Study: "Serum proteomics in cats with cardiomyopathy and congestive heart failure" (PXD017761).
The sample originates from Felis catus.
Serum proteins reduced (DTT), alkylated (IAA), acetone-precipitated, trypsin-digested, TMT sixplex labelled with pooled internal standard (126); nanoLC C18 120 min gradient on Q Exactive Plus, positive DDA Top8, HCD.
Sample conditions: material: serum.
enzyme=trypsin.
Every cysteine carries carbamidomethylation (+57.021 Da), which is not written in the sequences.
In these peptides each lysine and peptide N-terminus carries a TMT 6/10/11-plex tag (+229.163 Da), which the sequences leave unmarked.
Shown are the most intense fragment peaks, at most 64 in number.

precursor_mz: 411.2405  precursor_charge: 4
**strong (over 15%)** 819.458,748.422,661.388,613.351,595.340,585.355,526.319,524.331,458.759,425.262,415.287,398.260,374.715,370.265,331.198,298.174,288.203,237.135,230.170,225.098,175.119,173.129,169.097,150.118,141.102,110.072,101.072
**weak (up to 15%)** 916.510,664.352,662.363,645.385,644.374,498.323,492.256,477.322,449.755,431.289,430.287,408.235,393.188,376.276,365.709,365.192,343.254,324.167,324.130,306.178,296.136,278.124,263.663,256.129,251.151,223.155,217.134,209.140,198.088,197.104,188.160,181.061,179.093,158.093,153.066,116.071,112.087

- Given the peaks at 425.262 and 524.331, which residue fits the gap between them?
  Observed 99.069, residue mass 99.068, matched to valine (V).

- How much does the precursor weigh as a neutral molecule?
  1640.933 Da, found by subtracting 1.00728 from the m/z and multiplying the difference by 4.

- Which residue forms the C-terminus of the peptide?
  That is arginine (R).

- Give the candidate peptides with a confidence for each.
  {"PAQSLPASHVHLR": 0.99}

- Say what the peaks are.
  immonium Q 101.07, immonium H 110.07, immonium R-NH3 112.09, int. PA-CO 141.10, y1-NH3+ 158.09, int. PA 169.10, y1+ 175.12, int. SH-CO 197.10, int. HV-CO 209.14, int. HL-CO 223.16, int. SH 225.10, cleaved tag 230.17, int. HV 237.14, int. HL 251.15, int. PAS 256.13, int. ASH-H2O 278.12, y2+ 288.20, int. ASH 296.14, int. SLP 298.17, y8+++ 306.18, int. SHV 324.17, y5++ 331.20, y6-H2O++ 365.71, a2+ 370.27, y6++ 374.72, int. PASH 393.19, b2+ 398.26, y3-NH3+ 408.24, y3+ 425.26, y8-H2O++ 449.76, y8++ 458.76, int. PASHV 492.26, a3+ 498.32, y4+ 524.33, b3+ 526.32, a4+ 585.36, b4-H2O+ 595.34, b4+ 613.35, y5+ 661.39, y6+ 748.42, y7+ 819.46, y8+ 916.51

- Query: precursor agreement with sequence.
  A theoretical m/z of 411.2401 puts the error at +0.9 ppm.